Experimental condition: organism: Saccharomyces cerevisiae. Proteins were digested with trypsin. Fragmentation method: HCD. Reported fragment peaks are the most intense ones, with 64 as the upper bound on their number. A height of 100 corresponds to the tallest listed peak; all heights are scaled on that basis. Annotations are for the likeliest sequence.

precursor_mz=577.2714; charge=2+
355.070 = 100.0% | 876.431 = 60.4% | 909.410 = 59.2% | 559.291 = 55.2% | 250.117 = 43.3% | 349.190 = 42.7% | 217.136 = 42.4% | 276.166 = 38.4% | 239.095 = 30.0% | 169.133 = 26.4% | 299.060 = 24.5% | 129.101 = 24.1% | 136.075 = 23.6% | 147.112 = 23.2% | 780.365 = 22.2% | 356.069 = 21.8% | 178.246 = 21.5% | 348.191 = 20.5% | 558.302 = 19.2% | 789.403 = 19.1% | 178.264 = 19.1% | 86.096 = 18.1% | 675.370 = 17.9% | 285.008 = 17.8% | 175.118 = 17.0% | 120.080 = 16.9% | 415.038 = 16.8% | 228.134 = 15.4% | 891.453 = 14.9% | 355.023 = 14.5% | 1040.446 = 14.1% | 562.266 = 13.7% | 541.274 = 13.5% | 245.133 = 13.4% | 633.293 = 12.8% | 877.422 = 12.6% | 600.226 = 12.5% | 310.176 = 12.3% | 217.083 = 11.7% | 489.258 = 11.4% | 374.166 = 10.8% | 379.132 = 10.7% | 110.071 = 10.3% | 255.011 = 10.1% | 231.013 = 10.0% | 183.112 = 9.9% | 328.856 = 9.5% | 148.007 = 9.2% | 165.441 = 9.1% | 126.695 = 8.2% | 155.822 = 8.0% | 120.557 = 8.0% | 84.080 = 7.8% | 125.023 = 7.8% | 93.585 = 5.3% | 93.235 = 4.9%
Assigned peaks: y1 +K (147.112), y2 +Y (310.176), y4 +HD (562.266), y5 +A (633.293), y6 +F (780.365), y7 +E (909.410), y8 +M (1040.446), b2 +IM (245.133), y1-H2O (129.101), a2 (217.136), K-NH3 immonium (84.080), L/I immonium (86.096), H immonium (110.071), F immonium (120.080), Y immonium (136.075)
Ranking: {"IMEFAHDYK": "secure"}
Mass error: +0.8 ppm | Bonds covered: 7 of 8 | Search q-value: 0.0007 | Neutral mass: 1152.528 Da | Order taken from the database: H6-D7